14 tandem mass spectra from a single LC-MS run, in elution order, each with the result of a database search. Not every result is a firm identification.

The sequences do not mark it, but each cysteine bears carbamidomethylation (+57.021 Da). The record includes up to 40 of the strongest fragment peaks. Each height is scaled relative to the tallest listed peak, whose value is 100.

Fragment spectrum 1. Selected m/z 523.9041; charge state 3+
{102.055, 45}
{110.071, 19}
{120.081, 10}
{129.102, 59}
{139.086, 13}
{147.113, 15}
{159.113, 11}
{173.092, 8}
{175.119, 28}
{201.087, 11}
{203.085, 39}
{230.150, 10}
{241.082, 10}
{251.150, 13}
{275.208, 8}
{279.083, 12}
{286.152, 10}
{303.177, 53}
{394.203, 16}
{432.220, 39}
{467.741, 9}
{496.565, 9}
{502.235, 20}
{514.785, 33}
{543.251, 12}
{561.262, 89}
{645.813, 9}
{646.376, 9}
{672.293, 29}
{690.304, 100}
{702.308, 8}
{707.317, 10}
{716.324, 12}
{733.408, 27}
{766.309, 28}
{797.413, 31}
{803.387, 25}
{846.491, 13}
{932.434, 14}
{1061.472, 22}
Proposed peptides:
1) M[+15.9949]MTKEELEEEQR via the M+1 peak [0.50]
2) MM[+15.9949]TKEELEEEQR via the M+1 peak [0.50]
The fragments leave the site open.
Ions assigned (top candidate): 690.304 -> y5; 561.262 -> y4; 303.177 -> y2; 102.055 -> Imm-E; 432.220 -> y3; 672.293 -> y5-H2O; 766.309 -> b6; 175.119 -> y1; 803.387 -> y6; 1061.472 -> y8; 502.235 -> precursor-CH4SO^3; 932.434 -> y7; 543.251 -> y4-H2O; 279.083 -> b2; 286.152 -> y2-NH3; 230.150 -> int. TK; 645.813 -> y10^2; 702.308 -> b6-CH4SO

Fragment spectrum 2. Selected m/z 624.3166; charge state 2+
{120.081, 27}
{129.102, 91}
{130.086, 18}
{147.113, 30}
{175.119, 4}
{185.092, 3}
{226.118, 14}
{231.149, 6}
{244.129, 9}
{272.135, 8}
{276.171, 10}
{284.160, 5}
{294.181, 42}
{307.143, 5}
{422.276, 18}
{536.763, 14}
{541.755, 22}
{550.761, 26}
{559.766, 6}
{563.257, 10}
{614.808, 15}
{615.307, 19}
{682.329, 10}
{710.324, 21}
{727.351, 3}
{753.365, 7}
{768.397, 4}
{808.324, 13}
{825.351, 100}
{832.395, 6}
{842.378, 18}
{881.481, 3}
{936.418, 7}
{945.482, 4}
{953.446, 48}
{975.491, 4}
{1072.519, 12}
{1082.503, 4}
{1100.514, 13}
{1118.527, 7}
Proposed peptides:
1) RDFGSFDKFK via the M+1 peak [0.99]
Ions assigned: 825.351 -> b7; 129.102 -> y1-H2O; 953.446 -> b8; 294.181 -> y2; 147.113 -> y1; 120.081 -> Imm-F; 550.761 -> b9^2; 541.755 -> b9-H2O^2; 710.324 -> b6; 615.307 -> precursor-H2O^2 M+1; 130.086 -> y1-NH3; 422.276 -> y3; 614.808 -> precursor-H2O^2; 536.763 -> y9-H2O^2; 808.324 -> b7-NH3; 1100.514 -> b9; 1072.519 -> a9; 276.171 -> y2-H2O; 563.257 -> b5; 682.329 -> a6; 244.129 -> int. DK; 272.135 -> b2; 936.418 -> b8-NH3; 1082.503 -> b9-H2O; 975.491 -> y8

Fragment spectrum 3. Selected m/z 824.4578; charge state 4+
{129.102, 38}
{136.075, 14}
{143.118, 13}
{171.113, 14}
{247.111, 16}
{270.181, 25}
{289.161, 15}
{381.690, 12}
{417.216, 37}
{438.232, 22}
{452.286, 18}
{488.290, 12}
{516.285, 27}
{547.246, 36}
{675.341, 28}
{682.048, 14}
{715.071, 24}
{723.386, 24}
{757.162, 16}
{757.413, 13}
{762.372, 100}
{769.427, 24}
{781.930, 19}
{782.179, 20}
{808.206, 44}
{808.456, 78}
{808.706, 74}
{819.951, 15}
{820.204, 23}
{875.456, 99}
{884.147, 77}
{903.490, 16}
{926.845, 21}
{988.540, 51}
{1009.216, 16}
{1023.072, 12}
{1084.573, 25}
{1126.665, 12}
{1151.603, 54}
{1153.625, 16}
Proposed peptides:
1) GLVM[+15.9949]VKPGSIKPHQKVEAQVYILSKEEGGR via the M+1 peak [0.98]
Ions assigned: 762.372 -> y7; 875.456 -> y8; 808.456 -> precursor-CH4SO^4 M+1; 884.147 -> y24^3; 808.706 -> precursor-CH4SO^4 M+2; 1151.603 -> y10; 988.540 -> y9; 808.206 -> precursor-CH4SO^4; 417.216 -> b4; 547.246 -> y5; 675.341 -> y6; 516.285 -> b5; 270.181 -> b3; 1084.573 -> y19^2; 715.071 -> b20^3; 723.386 -> y19^3; 769.427 -> b21^3; 820.204 -> precursor-NH3^4 M+1; 438.232 -> y8^2; 926.845 -> y25^3; 452.286 -> b5-CH4SO; 903.490 -> y16^2; 247.111 -> int. VM[+15.9949]; 819.951 -> precursor-NH3^4; 289.161 -> y3; 171.113 -> b2; 136.075 -> Imm-Y; 682.048 -> b19^3; 143.118 -> a2; 381.690 -> y7^2; 1126.665 -> b11; 488.290 -> a5

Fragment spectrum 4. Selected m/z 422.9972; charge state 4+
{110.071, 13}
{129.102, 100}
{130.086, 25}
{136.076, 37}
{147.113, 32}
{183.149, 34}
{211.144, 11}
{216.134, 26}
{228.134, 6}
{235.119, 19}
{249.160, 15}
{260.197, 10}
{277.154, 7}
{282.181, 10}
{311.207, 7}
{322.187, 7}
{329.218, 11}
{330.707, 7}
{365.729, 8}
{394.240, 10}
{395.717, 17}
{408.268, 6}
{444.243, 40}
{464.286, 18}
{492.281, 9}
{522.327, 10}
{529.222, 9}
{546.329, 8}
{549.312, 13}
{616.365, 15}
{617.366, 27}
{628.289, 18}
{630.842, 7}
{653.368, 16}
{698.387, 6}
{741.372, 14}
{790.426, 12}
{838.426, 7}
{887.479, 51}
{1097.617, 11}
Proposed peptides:
1) VSKIYPLPHMYVIK via the M+1 peak [0.99]
Ions assigned: 129.102 -> y1-H2O; 887.479 -> y7; 444.243 -> y7^2; 136.076 -> Imm-Y; 183.149 -> int. PL-CO; 147.113 -> y1; 216.134 -> int. SK; 130.086 -> y1-NH3; 235.119 -> int. PH; 628.289 -> int. PHMYV; 395.717 -> y6^2; 653.368 -> y5; 249.160 -> int. IY-CO; 741.372 -> int. PHMYVI; 549.312 -> y9^2; 110.071 -> Imm-H; 790.426 -> y6; 211.144 -> int. PL; 1097.617 -> y9; 329.218 -> int. SKI; 522.327 -> y4; 260.197 -> y2; 529.222 -> int. PHMY; 492.281 -> int. SKIY; 311.207 -> int. SKI-H2O; 630.842 -> y10^2; 277.154 -> int. IY

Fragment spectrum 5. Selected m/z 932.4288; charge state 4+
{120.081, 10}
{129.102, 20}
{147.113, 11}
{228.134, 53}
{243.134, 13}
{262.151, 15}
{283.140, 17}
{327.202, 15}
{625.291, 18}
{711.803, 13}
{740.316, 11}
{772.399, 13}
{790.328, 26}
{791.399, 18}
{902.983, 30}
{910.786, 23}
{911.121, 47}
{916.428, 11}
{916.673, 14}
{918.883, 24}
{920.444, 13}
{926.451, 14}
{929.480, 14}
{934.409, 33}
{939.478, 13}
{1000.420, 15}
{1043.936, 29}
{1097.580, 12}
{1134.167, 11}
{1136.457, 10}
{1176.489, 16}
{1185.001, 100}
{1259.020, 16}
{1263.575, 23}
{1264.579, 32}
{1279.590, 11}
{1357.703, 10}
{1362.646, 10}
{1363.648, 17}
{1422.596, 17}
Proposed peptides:
1) LNVCVSKQPAIM[+15.9949]PGQSYGLEDGSCSYKDFSESR via the M+1 peak [0.90]
Ions assigned: 1185.001 -> y21^2; 228.134 -> b2; 1043.936 -> y18^2; 790.328 -> y21^3; 918.883 -> y16^2; 625.291 -> y5; 1422.596 -> y12; 283.140 -> int. PGQ; 1176.489 -> y21-NH3^2; 327.202 -> b3; 262.151 -> y2; 1000.420 -> y17^2; 929.480 -> b8; 711.803 -> y12^2; 243.134 -> int. LE; 1097.580 -> b10; 740.316 -> y6; 120.081 -> Imm-F; 1357.703 -> b12; 1136.457 -> y20^2

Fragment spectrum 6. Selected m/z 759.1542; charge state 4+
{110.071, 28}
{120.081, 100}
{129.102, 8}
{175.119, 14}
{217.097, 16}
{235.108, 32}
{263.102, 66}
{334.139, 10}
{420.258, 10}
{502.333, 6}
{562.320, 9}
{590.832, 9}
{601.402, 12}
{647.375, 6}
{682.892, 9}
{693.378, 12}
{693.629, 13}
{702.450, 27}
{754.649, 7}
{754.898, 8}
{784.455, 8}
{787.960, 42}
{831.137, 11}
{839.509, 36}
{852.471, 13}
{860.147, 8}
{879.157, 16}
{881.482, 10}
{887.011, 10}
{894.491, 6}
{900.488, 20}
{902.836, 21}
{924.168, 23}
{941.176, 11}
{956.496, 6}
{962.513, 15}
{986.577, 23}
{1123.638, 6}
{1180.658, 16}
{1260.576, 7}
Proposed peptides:
1) FDAGSGM[+15.9949]ATIRHPTPLALGHFHTVTLLR via the M+1 peak [0.95]
Ions assigned: 120.081 -> Imm-F; 263.102 -> b2; 787.960 -> y14^2; 839.509 -> y7; 235.108 -> a2; 110.071 -> Imm-H; 702.450 -> y6; 924.168 -> y26^3; 986.577 -> y8; 900.488 -> y25^3; 1180.658 -> y10; 962.513 -> y27^3; 175.119 -> y1; 693.629 -> y26^4 M+1; 852.471 -> y23^3; 693.378 -> y26^4; 601.402 -> y5; 881.482 -> y24^3; 420.258 -> y7^2; 887.011 -> y16^2; 334.139 -> b3; 562.320 -> y9^2; 682.892 -> y12^2; 590.832 -> y10^2; 784.455 -> y21^3; 754.898 -> precursor-NH3^4 M+1; 1260.576 -> b12; 754.649 -> precursor-NH3^4; 1123.638 -> y9; 502.333 -> y4; 647.375 -> y11^2

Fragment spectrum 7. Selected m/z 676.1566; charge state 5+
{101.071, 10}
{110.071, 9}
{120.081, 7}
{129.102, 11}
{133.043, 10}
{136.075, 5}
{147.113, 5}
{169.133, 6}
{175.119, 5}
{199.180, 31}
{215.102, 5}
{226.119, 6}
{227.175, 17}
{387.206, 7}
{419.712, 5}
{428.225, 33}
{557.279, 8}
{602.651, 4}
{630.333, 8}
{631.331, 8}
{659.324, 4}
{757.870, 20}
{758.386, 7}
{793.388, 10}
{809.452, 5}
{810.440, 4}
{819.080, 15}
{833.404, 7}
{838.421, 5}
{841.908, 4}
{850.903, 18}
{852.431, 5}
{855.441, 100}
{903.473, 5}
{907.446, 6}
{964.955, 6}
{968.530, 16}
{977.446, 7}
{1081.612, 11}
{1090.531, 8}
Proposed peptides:
1) IICILSHPIKNTNDANSCQIIIPQNQVNR via the M+3 peak [0.85]
2) something unlisted [0.15]
Ions assigned: 855.441 -> y7; 428.225 -> y7^2; 199.180 -> a2; 227.175 -> b2; 968.530 -> y8; 1081.612 -> y9; 101.071 -> Imm-Q; 133.043 -> Imm-C(cam); 110.071 -> Imm-H; 631.331 -> b17^3; 630.333 -> y5; 1090.531 -> b19^2; 387.206 -> b3; 758.386 -> y6; 226.119 -> int. PQ; 175.119 -> y1; 419.712 -> y7-NH3^2; 838.421 -> y7-NH3; 810.440 -> b14^2

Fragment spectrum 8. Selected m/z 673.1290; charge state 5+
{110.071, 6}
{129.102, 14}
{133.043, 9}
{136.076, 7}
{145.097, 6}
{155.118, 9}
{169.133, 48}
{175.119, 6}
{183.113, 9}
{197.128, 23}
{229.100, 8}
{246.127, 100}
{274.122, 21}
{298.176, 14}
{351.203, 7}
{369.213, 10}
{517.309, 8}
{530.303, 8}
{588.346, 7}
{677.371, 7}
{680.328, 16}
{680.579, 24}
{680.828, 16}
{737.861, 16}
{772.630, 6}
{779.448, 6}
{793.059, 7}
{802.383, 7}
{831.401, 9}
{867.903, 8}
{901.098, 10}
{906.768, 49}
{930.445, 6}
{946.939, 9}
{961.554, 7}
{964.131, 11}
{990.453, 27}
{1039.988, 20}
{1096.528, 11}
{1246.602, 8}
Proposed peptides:
1) CLPVTAPEN[+0.9840]GKIVSSAMEPDREYHFGQAVR via the M+2 peak [0.90]
Ions assigned: 246.127 -> a2; 906.768 -> y24^3; 169.133 -> int. PV-CO; 990.453 -> y17^2; 197.128 -> int. PV; 274.122 -> b2; 1039.988 -> y18^2; 680.828 -> y11-NH3^2; 680.328 -> y11-H2O^2; 737.861 -> y12^2; 298.176 -> int. PVT; 1096.528 -> y19^2; 964.131 -> y26^3; 369.213 -> int. PVTA; 946.939 -> y16^2; 831.401 -> y22^3; 133.043 -> a1; 867.903 -> y14^2; 1246.602 -> y22^2; 530.303 -> y5; 793.059 -> y21^3; 802.383 -> y13^2; 677.371 -> y6; 136.076 -> Imm-Y; 110.071 -> Imm-H; 930.445 -> y25^3; 175.119 -> y1

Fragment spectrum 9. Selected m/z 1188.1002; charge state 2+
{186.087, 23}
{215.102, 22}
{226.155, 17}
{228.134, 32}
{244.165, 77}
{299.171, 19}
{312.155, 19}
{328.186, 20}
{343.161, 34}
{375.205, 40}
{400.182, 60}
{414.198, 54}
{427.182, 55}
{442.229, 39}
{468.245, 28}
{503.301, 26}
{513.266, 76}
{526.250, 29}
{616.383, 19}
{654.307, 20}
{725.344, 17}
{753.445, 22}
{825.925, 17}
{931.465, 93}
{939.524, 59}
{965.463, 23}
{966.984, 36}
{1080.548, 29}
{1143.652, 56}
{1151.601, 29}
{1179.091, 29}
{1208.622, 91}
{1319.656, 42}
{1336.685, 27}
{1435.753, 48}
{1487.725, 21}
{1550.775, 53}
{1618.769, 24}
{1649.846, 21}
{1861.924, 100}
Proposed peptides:
1) VDINAPDVDVQGPDWHLKMPK via the M+1 peak [0.99]
Ions assigned: 1861.924 -> y16; 931.465 -> y16^2; 1208.622 -> y10; 244.165 -> y2; 513.266 -> b5; 400.182 -> int. DVQG; 939.524 -> y7; 427.182 -> int. PDVD; 414.198 -> int. DINA; 1550.775 -> y13; 1435.753 -> y12; 1319.656 -> y11-NH3; 375.205 -> y3; 442.229 -> b4; 966.984 -> y17^2; 343.161 -> int. DIN; 228.134 -> int. IN; 1151.601 -> y9; 1080.548 -> y19^2; 526.250 -> int. PDVDV; 1179.091 -> precursor-NH3^2; 1336.685 -> y11; 503.301 -> y4; 186.087 -> int. NA; 753.445 -> y6; 215.102 -> b2; 1649.846 -> y14; 328.186 -> b3; 654.307 -> int. PDVDVQ; 299.171 -> int. INA; 616.383 -> y5; 312.155 -> int. PDV; 226.155 -> y2-H2O; 725.344 -> b7

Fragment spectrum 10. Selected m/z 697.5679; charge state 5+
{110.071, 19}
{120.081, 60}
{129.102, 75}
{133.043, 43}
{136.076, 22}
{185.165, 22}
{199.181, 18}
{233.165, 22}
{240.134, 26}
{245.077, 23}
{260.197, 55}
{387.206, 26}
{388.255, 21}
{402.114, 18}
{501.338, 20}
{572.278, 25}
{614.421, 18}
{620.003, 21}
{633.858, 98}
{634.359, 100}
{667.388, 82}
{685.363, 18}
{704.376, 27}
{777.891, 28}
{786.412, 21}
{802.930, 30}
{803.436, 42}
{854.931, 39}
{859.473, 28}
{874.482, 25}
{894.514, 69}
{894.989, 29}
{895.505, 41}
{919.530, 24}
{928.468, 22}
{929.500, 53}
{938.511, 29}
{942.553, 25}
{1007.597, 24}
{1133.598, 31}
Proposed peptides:
1) IVGHLTHALKQGEYGLASICN[+0.9840]GGGGASAM[+15.9949]LIQKL via the M+2 peak [0.75]
2) IVGHLTHALKQGEYGLASICNGGGGASAM[+15.9949]LIQKL via the M+3 peak [0.15]
The extra dalton could be deamidation or an isotope peak.
Ions assigned (top candidate): 260.197 -> y2; 929.500 -> b18-H2O^2; 133.043 -> Imm-C(cam); 803.436 -> b15^2 M+1; 802.930 -> b15^2; 894.989 -> b17^2; 938.511 -> b18^2; 859.473 -> b16^2; 942.553 -> b9; 919.530 -> y8; 136.076 -> Imm-Y; 185.165 -> a2; 388.255 -> y3; 501.338 -> y4; 110.071 -> Imm-H; 614.421 -> y5

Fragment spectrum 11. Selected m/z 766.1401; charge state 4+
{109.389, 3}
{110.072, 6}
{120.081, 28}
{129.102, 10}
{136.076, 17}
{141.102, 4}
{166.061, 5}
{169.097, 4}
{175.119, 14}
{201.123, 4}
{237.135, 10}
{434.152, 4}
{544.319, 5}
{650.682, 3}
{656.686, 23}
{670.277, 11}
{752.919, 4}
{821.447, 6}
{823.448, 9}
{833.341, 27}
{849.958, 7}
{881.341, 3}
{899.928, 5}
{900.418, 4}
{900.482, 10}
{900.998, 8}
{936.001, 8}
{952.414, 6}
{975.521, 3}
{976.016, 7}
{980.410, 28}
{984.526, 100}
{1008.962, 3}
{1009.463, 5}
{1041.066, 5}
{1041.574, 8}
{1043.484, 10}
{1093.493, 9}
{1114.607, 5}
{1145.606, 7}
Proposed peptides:
1) VHCCLYFIPATGHSLRPLDIEFMKR via the M+1 peak [0.99]
Ions assigned: 984.526 -> y17^2; 120.081 -> Imm-F; 980.410 -> b7; 833.341 -> b6; 656.686 -> y17^3; 136.076 -> Imm-Y; 175.119 -> y1; 670.277 -> b5; 237.135 -> b2; 900.482 -> y15^2; 1093.493 -> b8; 823.448 -> y6; 1041.574 -> y18^2 M+1; 936.001 -> y16^2; 976.016 -> y17-NH3^2; 849.958 -> y14^2; 110.072 -> Imm-H; 821.447 -> y13^2; 952.414 -> a7; 1114.607 -> y19^2; 1041.066 -> y18^2; 752.919 -> y12^2; 201.123 -> int. SL; 434.152 -> int. CCL; 169.097 -> int. PA; 141.102 -> int. PA-CO; 975.521 -> y17-H2O^2

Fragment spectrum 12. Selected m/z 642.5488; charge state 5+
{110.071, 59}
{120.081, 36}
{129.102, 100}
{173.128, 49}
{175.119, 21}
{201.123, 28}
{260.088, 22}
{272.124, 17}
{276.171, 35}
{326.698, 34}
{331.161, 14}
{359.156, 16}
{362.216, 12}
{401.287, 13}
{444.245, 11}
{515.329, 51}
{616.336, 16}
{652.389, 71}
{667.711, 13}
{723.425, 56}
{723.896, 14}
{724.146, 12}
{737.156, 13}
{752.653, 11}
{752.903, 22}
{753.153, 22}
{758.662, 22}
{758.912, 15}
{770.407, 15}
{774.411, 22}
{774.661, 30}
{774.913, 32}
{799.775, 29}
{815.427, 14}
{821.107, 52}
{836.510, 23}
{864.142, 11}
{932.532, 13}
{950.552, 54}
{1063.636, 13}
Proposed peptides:
1) LSDGVFKPDTFHGLKNLM[+15.9949]QLNLAHNILR via the M+1 peak [0.90]
Ions assigned: 652.389 -> y5; 110.071 -> Imm-H; 723.425 -> y6; 950.552 -> y8; 821.107 -> y21^3; 515.329 -> y4; 173.128 -> a2; 120.081 -> Imm-F; 276.171 -> int. FK; 326.698 -> y5^2; 774.913 -> y13-NH3^2; 201.123 -> b2; 836.510 -> y7; 260.088 -> int. SDG; 175.119 -> y1; 272.124 -> int. DGV; 359.156 -> int. SDGV; 1063.636 -> y9; 667.711 -> y17^3; 401.287 -> y3; 932.532 -> y16^2; 362.216 -> y6^2

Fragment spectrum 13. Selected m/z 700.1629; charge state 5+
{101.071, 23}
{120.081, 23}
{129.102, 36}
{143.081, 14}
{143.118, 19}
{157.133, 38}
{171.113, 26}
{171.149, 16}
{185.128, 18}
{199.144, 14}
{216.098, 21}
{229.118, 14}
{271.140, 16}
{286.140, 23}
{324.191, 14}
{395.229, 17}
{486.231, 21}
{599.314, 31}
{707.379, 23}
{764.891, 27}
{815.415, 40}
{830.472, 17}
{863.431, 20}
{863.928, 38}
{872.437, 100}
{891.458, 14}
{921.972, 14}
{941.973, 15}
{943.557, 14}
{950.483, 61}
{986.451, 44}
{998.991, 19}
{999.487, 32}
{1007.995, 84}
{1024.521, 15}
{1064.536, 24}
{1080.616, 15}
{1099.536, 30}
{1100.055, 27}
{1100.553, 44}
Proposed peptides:
1) AAQSQLSQGDLVVAIDGVNTDTMTHLEAQNKIK via the M+1 peak [0.99]
Ions assigned: 872.437 -> y15^2; 1007.995 -> y18^2; 950.483 -> y17^2; 1100.553 -> y20^2 M+1; 986.451 -> b10; 815.415 -> y14^2; 157.133 -> int. AI-CO; 863.928 -> y15-NH3^2; 129.102 -> y1-H2O; 999.487 -> y18-NH3^2; 599.314 -> b6; 1099.536 -> b11; 1100.055 -> y20^2; 764.891 -> y13^2; 171.113 -> int. VA; 1064.536 -> y19^2; 101.071 -> Imm-Q; 707.379 -> y12^2; 286.140 -> int. GDL; 486.231 -> b5; 216.098 -> int. QS; 863.431 -> y15-H2O^2; 998.991 -> y18-H2O^2; 143.118 -> int. VA-CO; 185.128 -> int. AI; 830.472 -> y7; 271.140 -> b3; 171.149 -> int. VV-CO; 1080.616 -> y9; 941.973 -> y17-NH3^2; 229.118 -> int. DL; 143.081 -> b2; 921.972 -> y16^2; 943.557 -> y8; 199.144 -> int. VV

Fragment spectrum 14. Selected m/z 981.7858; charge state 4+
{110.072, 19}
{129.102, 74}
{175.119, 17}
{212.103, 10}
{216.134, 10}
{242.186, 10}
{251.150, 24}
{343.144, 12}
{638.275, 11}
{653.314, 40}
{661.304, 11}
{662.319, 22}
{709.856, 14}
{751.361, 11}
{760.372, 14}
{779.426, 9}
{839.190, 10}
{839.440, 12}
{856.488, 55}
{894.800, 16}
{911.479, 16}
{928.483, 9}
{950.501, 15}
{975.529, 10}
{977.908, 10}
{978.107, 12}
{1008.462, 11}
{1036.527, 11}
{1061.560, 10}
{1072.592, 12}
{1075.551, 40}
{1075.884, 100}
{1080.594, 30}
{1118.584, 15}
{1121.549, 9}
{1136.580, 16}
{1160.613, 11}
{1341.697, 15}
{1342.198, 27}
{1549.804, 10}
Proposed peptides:
1) EKLIAPVAEEEATVPNNKITVVGVGQVGM[+15.9949]ACAISILGK via the M+2 peak [0.45]
2) something unlisted [0.55]
Ions assigned: 129.102 -> y1-H2O; 1080.594 -> b10; 1136.580 -> y11; 1118.584 -> y11-H2O; 1061.560 -> y10-H2O

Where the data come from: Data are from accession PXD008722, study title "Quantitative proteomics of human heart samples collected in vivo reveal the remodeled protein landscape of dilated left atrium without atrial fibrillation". The sample was obtained from Homo sapiens. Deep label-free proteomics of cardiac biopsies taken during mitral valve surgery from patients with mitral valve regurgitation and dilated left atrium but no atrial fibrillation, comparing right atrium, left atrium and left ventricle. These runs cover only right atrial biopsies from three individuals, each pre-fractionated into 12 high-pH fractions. Proteolysis: trypsin. Spectra were recorded on Q Exactive using HCD fragmentation.